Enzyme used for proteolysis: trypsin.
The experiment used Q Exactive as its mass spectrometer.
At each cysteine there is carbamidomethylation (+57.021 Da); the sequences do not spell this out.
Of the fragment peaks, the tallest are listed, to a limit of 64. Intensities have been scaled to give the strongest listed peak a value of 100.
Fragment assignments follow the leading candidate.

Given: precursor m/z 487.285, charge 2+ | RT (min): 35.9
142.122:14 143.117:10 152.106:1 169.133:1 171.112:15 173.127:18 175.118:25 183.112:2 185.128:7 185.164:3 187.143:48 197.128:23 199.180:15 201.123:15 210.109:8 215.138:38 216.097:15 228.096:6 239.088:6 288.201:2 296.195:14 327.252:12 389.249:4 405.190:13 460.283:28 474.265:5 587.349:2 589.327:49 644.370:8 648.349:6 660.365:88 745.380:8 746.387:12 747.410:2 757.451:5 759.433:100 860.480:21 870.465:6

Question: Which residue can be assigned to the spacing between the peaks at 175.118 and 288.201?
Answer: Here the gap is 113.083, a match for leucine or isoleucine (L/I) with its residue mass of 113.084.

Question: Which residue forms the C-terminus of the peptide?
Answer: It is arginine (R).

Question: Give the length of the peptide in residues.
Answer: Number of residues: 9.

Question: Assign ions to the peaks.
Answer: {"175.12": "y1 +R", "288.20": "y2 +I", "389.25": "y3 +T", "460.28": "y4 +A", "589.33": "y5 +Q[Deamidated]", "660.37": "y6 +A", "759.43": "y7 +V", "860.48": "y8 +T", "215.14": "b2 +LT", "197.13": "b2-H2O", "296.20": "b3-H2O", "187.14": "a2", "143.12": "internal VA-CO", "171.11": "internal VA", "173.13": "internal TV-CO", "183.11": "internal TV-H2O", "201.12": "internal TV"}

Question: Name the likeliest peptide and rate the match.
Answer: LTVAQ[Deamidated]ATIR - 0.99

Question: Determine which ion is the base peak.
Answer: m/z 759.433 represents y7, namely the last 7 residues (VAQATIR), charge 1+.

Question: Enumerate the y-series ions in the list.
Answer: y1, y2, y3, y4, y5, y6, y7 and y8.